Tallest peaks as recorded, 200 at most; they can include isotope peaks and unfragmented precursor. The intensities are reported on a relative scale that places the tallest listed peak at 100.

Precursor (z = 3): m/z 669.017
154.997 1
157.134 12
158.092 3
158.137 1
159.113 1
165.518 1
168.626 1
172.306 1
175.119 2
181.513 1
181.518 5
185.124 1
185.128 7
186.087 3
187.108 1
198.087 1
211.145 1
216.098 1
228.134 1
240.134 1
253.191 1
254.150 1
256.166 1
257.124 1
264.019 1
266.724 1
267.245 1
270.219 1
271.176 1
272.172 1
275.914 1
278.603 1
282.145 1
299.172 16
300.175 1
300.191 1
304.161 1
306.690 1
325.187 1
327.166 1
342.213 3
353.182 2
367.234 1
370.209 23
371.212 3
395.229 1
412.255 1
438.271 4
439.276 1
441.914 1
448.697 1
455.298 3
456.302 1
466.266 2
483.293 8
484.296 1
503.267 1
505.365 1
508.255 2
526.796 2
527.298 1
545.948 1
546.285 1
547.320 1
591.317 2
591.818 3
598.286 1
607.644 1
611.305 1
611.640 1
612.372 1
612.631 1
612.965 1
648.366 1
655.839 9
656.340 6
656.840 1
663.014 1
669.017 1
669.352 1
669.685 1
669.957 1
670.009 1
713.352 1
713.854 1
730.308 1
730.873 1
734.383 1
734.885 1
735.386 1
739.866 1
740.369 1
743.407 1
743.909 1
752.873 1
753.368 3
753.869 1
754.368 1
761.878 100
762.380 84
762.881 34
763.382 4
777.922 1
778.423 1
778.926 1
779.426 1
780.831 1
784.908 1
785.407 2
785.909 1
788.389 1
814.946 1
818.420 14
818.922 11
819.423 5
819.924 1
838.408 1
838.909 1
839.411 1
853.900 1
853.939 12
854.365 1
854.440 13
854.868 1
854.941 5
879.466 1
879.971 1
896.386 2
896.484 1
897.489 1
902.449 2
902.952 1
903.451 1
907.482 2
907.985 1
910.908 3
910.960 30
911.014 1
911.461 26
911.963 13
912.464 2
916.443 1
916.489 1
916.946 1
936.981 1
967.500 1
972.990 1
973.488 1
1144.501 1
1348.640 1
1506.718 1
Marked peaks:
y1 +R 175.119
y5 547.320
y6 +T 648.366
y8 +TF 896.484
y9 2+ +R 526.796
y10 2+ +E 591.317
y11 2+ +E 655.839
y12 2+ +D 713.352
y13 2+ +P 761.878
y14 2+ +I 818.420
y15 2+ +A 853.939
y16 2+ +N 910.960
y16 3+ 607.644
y17 2+ +L 967.500
b2 +AL 185.128
b3 +N 299.172
b4 +A 370.209
b5 +I 483.293
y1-NH3 158.092
y13-H2O 2+ 752.873
y13-NH3 2+ 753.368
y16-NH3 2+ 902.449
b3-NH3 282.145
b4-NH3 353.182
b5-NH3 466.266
a2 157.134
a3 271.176
a4 342.213
a5 455.298
prec-H2O 3+ 663.014
prec 3+ 669.017
int(NA) 186.087
int(IP) 211.145
int(LN) 228.134
int(LNAI) 412.255
a2 M+1 158.137
b3 M+1 300.175
b4 M+1 371.212
a5 M+1 456.302
b5 M+1 484.296
y9 2+ M+1 527.298
y10 2+ M+1 591.818
y11 2+ M+1 656.340
y11 2+ M+2 656.840
prec 3+ M+1 669.352
prec 3+ M+2 669.685
y12 2+ M+1 713.854
y13-NH3 2+ M+1 753.869
y13-NH3 2+ M+2 754.368
y13 2+ M+1 762.380
y13 2+ M+2 762.881
y13 2+ M+3 763.382
y14 2+ M+1 818.922
y14 2+ M+2 819.423
y14 2+ M+3 819.924
y15 2+ M+1 854.440
y15 2+ M+2 854.941
y8 M+1 897.489
y16-NH3 2+ M+1 902.952
y16-NH3 2+ M+2 903.451
y16 2+ M+1 911.461
y16 2+ M+2 911.963
y16 2+ M+3 912.464
ID: ALNAIPDEERTFTATSLR
ID confidence: almost certain, 99%
Could also be: -
Modifications: none; Explained intensity: 86%; Cleavages seen: 13 of 17; From protein: Uncharacterized protein (CHLRE_06g278169v5, A8J927); Neutral mass: 2004.029 Da; Order taken from the database: T11-F12, A14-L17

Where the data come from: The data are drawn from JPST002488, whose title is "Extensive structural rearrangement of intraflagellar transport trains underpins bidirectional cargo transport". The sample material stems from Chlamydomonas reinhardtii. The sample: strain: CC-4422 (dhc1b-3, mt+); genotype: dhc1b-3 temperature-sensitive dynein-2 heavy chain mutant; material: cilia; treatment: 34 °C for 10 hours, in situ DSSO cross-linking; medium: Tris-acetate-phosphate (TAP); extract: DSSO cross-linked peptides, size exclusion chromatography fraction; fraction: SEC C4. Peptides were produced with trypsin as the protease. Analysis was carried out on Orbitrap Eclipse.